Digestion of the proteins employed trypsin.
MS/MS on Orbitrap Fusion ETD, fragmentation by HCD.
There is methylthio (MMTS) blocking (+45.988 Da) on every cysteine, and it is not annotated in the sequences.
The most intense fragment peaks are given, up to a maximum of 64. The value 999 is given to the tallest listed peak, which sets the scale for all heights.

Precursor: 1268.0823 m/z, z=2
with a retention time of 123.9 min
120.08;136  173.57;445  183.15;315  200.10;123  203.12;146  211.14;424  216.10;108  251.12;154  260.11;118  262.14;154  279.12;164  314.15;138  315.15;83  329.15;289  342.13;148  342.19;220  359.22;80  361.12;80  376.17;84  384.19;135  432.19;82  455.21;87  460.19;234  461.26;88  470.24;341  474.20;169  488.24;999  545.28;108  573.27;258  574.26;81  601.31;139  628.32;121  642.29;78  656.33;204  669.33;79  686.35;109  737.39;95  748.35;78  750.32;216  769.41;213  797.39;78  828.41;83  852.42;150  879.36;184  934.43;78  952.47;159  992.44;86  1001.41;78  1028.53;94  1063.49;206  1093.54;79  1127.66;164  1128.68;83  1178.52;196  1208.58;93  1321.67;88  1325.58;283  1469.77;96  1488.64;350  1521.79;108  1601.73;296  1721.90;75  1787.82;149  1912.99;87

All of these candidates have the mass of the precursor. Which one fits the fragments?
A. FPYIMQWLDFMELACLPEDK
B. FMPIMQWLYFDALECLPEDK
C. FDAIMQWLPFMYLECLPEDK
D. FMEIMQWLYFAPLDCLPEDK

(B)

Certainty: almost certain
Matched peaks: y_2+ at 262.14; y_4+ at 488.24; y_5+ at 601.31; y_6+ at 750.32; y_7+ at 879.36; y_8+ at 992.44; y_9+ at 1063.49; y_10+ at 1178.52; y_11+ at 1325.58; y_12+ at 1488.64; y_13+ at 1601.73; y_14+ at 1787.82; b_2+ at 279.12; b_3+ at 376.17; b_6+ at 748.35; b_7+ at 934.43; a_2+ at 251.12; internal PED at 342.13; internal MPI at 342.19; internal LPED at 455.21; internal PIMQ at 470.24; internal PIMQW at 656.33; internal PIMQWL at 769.41; F immonium at 120.08